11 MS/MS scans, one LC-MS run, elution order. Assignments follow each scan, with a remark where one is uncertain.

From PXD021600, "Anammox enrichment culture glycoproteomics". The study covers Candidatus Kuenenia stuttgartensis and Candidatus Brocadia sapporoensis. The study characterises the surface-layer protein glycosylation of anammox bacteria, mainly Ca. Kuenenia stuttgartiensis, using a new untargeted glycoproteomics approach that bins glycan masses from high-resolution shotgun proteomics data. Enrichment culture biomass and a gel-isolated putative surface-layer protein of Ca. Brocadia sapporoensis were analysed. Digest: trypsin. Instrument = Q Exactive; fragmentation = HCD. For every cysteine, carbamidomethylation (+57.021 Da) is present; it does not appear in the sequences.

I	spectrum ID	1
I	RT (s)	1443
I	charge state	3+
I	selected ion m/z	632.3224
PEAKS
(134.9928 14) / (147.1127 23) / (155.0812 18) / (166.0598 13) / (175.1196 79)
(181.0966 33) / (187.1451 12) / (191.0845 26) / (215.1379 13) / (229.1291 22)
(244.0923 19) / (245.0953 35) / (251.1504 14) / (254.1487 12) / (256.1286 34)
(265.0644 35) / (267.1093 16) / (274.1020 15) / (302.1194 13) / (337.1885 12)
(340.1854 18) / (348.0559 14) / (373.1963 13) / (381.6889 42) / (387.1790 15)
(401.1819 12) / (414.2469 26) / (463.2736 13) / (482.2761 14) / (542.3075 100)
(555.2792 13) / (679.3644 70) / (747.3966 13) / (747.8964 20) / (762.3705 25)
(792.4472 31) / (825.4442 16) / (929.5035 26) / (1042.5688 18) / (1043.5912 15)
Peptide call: M[+15.9949]PGVGEHQIHIHPQAAR isolated at M+1
Match confidence: fair, 70%
Alternative assignments: MP[+15.9949]GVGEHQIHIHPQAAR isolated at M+1 - speculative, 30%
Peak assignments (best match): 155.08 PG internal | 175.12 y1 | 181.10 b2-CH4SO | 229.13 y2-NH3 | 245.10 b2 | 251.15 IH internal | 254.15 PGV internal | 267.11 EH internal | 302.12 b3 | 337.19 b4-CH4SO | 340.19 y6^2 | 401.18 b4 | 542.31 y5 | 679.36 y6 | 747.40 y13^2 | 747.90 y13^2 isotope | 792.45 y7 | 825.44 y15^2 | 929.50 y8

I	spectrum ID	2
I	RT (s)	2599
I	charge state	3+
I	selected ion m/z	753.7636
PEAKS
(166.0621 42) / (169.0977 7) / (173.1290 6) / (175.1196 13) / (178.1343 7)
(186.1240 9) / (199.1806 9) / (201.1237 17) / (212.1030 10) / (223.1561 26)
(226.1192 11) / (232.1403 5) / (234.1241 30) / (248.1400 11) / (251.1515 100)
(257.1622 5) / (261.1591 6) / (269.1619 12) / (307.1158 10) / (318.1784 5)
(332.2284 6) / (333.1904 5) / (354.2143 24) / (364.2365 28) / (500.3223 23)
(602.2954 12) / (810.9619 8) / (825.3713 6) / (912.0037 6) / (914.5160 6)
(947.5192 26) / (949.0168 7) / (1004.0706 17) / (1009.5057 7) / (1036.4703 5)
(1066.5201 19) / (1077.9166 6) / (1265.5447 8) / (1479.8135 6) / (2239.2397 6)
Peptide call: IHIAGFGPNRPIAPNTTPAGKK isolated at M+2
Match confidence: tentative, 60%
Alternative assignments: n/a
Peak assignments: 169.10 AP internal | 186.12 GK internal | 212.10 PN internal | 223.16 a2 | 226.12 PAG internal | 251.15 b2 | 257.16 AGK internal | 332.23 y3 | 354.21 PAGK internal | 364.24 b3 | 500.32 y5 | 912.00 y18^2 | 947.52 y19^2 | 1004.07 y20^2

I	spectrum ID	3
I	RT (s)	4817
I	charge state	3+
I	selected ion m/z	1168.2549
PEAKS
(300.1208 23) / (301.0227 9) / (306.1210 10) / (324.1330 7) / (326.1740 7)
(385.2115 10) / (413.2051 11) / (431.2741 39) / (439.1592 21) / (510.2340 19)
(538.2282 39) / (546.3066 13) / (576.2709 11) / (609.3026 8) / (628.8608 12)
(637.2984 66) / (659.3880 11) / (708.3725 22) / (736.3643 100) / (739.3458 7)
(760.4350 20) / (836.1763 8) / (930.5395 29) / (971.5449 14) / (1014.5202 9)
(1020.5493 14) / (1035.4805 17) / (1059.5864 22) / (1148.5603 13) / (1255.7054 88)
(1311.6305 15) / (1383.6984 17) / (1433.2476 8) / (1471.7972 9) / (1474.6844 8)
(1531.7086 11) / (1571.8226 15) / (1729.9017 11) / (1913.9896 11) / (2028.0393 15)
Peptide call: HGEDVVVPSDIYYGGPSGTTSQPVEGLTLDKQR isolated at M+1
Match confidence: firm, 99%
Alternative assignments: n/a
Modified residues: none
Formula: C152H237N41O54
Explained intensity: 88%
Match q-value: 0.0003
Peak assignments: 300.12 PSD internal | 306.12 b3-H2O | 324.13 b3 | 326.17 PVE internal | 413.21 PSDI internal | 431.27 y3 | 439.16 b4 | 510.23 a5 | 538.23 b5 | 546.31 y4 | 576.27 PSDIY internal | 609.30 a6 | 637.30 b6 | 659.39 y5 | 708.37 a7 | 736.36 b7 | 760.44 y6 | 930.54 y8 | 1014.52 y20^2 | 1035.48 b10 | 1059.59 y9 | 1148.56 b11 | 1255.71 y11 | 1311.63 b12 | 1383.70 y26^2 | 1474.68 b13 | 1531.71 b14 | 1571.82 y14 | 1729.90 y16 | 1913.99 y18 | 2028.04 y20

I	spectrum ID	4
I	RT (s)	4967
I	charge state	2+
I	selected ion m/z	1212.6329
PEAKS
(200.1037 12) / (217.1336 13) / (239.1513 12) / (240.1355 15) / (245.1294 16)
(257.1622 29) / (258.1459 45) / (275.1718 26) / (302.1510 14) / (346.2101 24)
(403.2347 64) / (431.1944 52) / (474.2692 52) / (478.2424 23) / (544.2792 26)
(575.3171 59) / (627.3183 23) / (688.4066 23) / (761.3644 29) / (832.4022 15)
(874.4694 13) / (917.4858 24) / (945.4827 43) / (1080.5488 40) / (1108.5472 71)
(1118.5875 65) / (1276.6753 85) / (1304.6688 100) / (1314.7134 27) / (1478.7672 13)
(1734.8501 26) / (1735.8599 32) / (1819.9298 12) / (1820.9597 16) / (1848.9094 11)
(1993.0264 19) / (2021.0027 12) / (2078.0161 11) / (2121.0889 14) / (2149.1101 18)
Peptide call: SAYRGPEAIYPVPFGEITAGAQK isolated at M+2
Match confidence: firm, 99%
Alternative assignments: n/a
Modified residues: none
Formula: C111H168N28O33
Explained intensity: 88%
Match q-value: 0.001
Peak assignments: 200.10 AQ internal | 217.13 PF-CO internal | 245.13 PF internal | 257.16 y2-H2O | 258.15 y2-NH3 | 275.17 y2 | 302.15 PFG internal | 346.21 y3 | 403.23 y4 | 431.19 PFGE internal | 474.27 y5 | 478.24 b4 | 544.28 PFGEI internal | 575.32 y6 | 627.32 PVPFGE internal | 688.41 y7 | 761.36 b7 | 832.40 b8 | 874.47 y9 | 917.49 a9 | 945.48 b9 | 1080.55 a10 | 1108.55 b10 | 1118.59 y11 | 1276.68 a12 | 1304.67 b12 | 1314.71 y13 | 1734.85 b16 | 1735.86 b16 isotope

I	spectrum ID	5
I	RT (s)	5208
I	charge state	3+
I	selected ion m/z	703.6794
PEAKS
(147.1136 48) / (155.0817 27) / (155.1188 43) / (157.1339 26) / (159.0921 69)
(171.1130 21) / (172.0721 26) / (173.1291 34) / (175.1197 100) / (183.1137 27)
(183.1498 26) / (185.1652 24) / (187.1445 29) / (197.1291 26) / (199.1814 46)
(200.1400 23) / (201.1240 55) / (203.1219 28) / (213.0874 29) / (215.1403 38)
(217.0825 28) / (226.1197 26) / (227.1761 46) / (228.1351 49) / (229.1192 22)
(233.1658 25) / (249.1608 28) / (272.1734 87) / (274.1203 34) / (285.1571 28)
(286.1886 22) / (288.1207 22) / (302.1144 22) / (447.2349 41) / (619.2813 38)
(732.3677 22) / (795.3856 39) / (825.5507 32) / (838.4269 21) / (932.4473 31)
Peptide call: GNIYVWGLNGDGQLGDGTNR isolated at M+3
Match confidence: good, 85%
Alternative assignments: n/a
Modified residues: none
Formula: C90H136N28O31
Explained intensity: 23%
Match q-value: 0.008
Peak assignments: 159.09 immonium W | 172.07 b2 | 175.12 y1 | 285.16 b3 | 447.23 y4 | 619.28 y6 | 732.37 y7

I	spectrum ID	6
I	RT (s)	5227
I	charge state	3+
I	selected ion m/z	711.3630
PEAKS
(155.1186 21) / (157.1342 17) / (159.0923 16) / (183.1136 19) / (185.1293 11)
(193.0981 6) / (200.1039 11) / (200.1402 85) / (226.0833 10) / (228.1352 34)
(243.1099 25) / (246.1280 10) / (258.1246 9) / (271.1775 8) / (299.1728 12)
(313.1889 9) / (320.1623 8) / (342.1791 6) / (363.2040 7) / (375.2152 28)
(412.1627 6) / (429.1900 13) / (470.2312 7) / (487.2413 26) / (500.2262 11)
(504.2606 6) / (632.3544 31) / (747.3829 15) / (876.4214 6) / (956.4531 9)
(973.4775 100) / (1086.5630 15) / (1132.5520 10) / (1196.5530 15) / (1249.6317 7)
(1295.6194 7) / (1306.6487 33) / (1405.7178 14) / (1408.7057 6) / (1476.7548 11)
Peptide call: NINQWAVGYIPEDKEWR[+14.0157]
Match confidence: fair, 75%
Alternative assignments: NINQWAVGYIPEDKE[+14.0157]WR - speculative, 10%
Peak assignments (best match): 159.09 immonium W | 200.14 a2 | 228.14 b2 | 243.11 NQ internal | 258.12 WA internal | 320.16 VGY internal | 342.18 b3 | 375.22 y2 | 429.19 NQW internal | 487.24 y7^2 | 500.23 NQWA internal | 504.26 y3 | 632.35 y4 | 747.38 y5 | 876.42 y6 | 956.45 y7-NH3 | 973.48 y7 | 1086.56 y8 | 1249.63 y9 | 1306.65 y10 | 1405.72 y11 | 1476.75 y12

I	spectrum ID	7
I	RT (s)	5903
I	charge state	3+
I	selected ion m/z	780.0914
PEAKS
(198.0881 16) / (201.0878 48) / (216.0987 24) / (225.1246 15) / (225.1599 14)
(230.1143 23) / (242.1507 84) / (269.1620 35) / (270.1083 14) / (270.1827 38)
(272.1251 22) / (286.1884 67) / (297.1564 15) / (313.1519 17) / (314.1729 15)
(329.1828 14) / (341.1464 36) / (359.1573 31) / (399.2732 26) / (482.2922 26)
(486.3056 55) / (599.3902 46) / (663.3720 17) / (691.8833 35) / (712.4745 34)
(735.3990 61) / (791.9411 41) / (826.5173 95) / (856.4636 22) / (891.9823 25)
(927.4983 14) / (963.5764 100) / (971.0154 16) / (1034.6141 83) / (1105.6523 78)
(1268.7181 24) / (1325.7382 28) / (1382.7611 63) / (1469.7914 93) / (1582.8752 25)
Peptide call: GVIQSAAELSGGYAAHNLLSLPR[+14.0157]
Match confidence: good, 90%
Alternative assignments: n/a
Modified residues: methylation on R23
Formula: C103H168N30O32
Explained intensity: 93%
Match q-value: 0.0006
Peak assignments: 198.09 QS-H2O internal | 201.09 AE internal | 216.10 QS internal | 230.11 SAA internal | 242.15 IQ internal | 269.16 y2-NH3 | 270.18 b3 | 272.13 AAE internal | 286.19 y2 | 314.17 AEL internal | 329.18 IQS internal | 359.16 SAAE internal | 399.27 y3 | 482.29 y8^2 | 486.31 y4 | 599.39 y5 | 663.37 y12^2 | 691.88 y13^2 | 712.47 y6 | 735.40 y14^2 | 791.94 y15^2 | 826.52 y7 | 856.46 y16^2 | 891.98 y17^2 | 927.50 y18^2 | 963.58 y8 | 971.02 y19^2 | 1034.61 y9 | 1105.65 y10 | 1268.72 y11 | 1325.74 y12 | 1382.76 y13 | 1469.79 y14 | 1582.88 y15

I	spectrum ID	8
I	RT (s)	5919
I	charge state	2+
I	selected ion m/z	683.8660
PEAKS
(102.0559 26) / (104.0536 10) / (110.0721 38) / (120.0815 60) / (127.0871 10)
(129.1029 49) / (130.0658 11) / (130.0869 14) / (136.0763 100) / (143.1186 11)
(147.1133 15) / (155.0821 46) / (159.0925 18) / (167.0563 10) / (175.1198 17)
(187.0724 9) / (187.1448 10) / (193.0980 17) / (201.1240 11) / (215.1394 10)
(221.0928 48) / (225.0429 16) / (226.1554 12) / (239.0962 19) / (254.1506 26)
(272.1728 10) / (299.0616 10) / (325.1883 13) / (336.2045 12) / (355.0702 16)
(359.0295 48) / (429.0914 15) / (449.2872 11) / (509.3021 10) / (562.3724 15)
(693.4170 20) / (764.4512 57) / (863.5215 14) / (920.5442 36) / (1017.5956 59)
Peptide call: YGEPGVAMLLFR[+14.0157]
Match confidence: tentative, 40%
Alternative assignments: n/a
Peak assignments: 102.06 immonium E | 104.05 immonium M | 120.08 immonium F | 127.09 PG-CO internal | 136.08 immonium Y | 155.08 PG internal | 187.07 GE internal | 193.10 a2 | 221.09 b2 | 254.15 PGV internal | 325.19 PGVA internal | 336.20 y2 | 449.29 y3 | 509.30 y9^2 | 562.37 y4 | 693.42 y5 | 764.45 y6 | 863.52 y7 | 920.54 y8 | 1017.60 y9

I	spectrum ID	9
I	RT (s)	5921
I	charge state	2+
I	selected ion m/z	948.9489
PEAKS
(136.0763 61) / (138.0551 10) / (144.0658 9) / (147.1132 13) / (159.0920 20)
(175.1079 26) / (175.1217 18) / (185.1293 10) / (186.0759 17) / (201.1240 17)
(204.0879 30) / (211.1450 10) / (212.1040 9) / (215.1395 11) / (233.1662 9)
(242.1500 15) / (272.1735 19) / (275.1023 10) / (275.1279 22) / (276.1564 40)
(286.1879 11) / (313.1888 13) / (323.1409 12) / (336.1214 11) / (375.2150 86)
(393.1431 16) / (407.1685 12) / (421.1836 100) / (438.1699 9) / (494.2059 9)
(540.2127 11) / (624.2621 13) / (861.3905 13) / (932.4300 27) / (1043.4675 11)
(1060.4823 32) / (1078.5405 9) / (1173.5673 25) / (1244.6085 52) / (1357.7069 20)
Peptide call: DGYGFIAIQANQEDWR[+14.0157]
Match confidence: tentative, 45%
Alternative assignments: DGYGFIAIQANQE[+14.0157]DWR - speculative, 15%; DGYGFIAIQANQED[+14.0157]WR - speculative, 10%
Peak assignments (best match): 136.08 immonium Y | 159.09 immonium W | 185.13 IA internal | 242.15 IQ internal | 313.19 AIQ internal | 336.12 b3 | 375.22 y2 | 393.14 b4 | 540.21 b5 | 861.39 y6 | 932.43 y7 | 1043.47 y8-NH3 | 1060.48 y8 | 1173.57 y9 | 1244.61 y10 | 1357.71 y11

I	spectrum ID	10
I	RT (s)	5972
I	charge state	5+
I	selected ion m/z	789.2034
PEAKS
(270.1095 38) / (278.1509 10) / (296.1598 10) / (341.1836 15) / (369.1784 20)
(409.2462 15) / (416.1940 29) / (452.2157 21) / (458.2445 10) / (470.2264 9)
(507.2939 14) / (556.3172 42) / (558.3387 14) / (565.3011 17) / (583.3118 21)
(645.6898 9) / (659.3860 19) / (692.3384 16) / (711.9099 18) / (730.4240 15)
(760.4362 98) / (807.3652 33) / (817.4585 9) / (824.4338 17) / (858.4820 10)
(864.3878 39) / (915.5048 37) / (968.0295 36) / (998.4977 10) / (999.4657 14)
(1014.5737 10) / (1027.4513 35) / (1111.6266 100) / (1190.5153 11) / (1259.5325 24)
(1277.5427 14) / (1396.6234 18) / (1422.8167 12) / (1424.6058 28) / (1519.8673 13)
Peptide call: TRAEYAN[+0.9840]GYYSFPGDVTLPGFNPPTIPVGGAATGTRPK isolated at M+1
Match confidence: good, 90%
Alternative assignments: n/a
Modified residues: deamidation on N7
Formula: C179H266N46O55
Explained intensity: 89%
Peak assignments: 270.11 PGD internal | 278.15 PPT-H2O internal | 296.16 PPT internal | 369.18 PGDV internal | 409.25 PPTI internal | 416.19 PGFN internal | 470.23 PGDVT internal | 507.29 y16^3 | 556.32 y12^2 | 558.34 y5 | 583.31 PGDVTL internal | 645.69 y20^3 | 659.39 y6 | 692.34 b6 | 711.91 y15^2 | 730.42 y7 | 760.44 y16^2 | 807.37 b7 | 817.46 y17^2 | 858.48 y9 | 864.39 b8 | 915.50 y10 | 968.03 y20^2 | 1014.57 y11 | 1027.45 b9 | 1111.63 y12 | 1190.52 b10 | 1259.53 b11-H2O | 1277.54 b11 | 1396.62 a12 | 1422.82 y15 | 1424.61 b12 | 1519.87 y16

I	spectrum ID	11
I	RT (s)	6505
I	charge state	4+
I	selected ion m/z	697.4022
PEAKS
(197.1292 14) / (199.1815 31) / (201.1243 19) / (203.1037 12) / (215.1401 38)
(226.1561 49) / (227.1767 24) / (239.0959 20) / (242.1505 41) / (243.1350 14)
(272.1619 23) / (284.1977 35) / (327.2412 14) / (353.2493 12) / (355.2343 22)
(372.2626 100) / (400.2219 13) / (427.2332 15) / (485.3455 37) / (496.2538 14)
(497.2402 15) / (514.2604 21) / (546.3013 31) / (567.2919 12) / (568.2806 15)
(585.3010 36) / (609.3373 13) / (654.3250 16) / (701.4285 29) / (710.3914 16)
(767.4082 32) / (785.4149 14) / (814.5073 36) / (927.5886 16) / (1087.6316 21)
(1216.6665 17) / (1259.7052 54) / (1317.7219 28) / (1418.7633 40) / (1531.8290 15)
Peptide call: SALQNAISIAGILLTTECIITDIPKK isolated at M+3
Match confidence: firm, 99%
Alternative assignments: n/a
Modified residues: only the fixed ones
Formula: C123H215N31O39S
Explained intensity: 81%
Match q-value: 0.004
Peak assignments: 197.13 LT-H2O internal | 199.18 IL-CO internal | 201.12 IS internal | 203.10 TT internal | 215.14 LT internal | 226.16 PK internal | 227.18 IL internal | 242.15 LQ internal | 272.16 b3 | 284.20 GIL internal | 355.23 y3-NH3 | 372.26 y3 | 400.22 b4 | 427.23 ALQN internal | 485.35 y4 | 496.25 b5-H2O | 497.24 b5-NH3 | 514.26 b5 | 567.29 b6-H2O | 568.28 b6-NH3 | 585.30 b6 | 701.43 y6 | 767.41 b8-H2O | 785.41 b8 | 814.51 y7 | 927.59 y8 | 1087.63 y9 | 1216.67 y10 | 1317.72 y11 | 1418.76 y12 | 1531.83 y13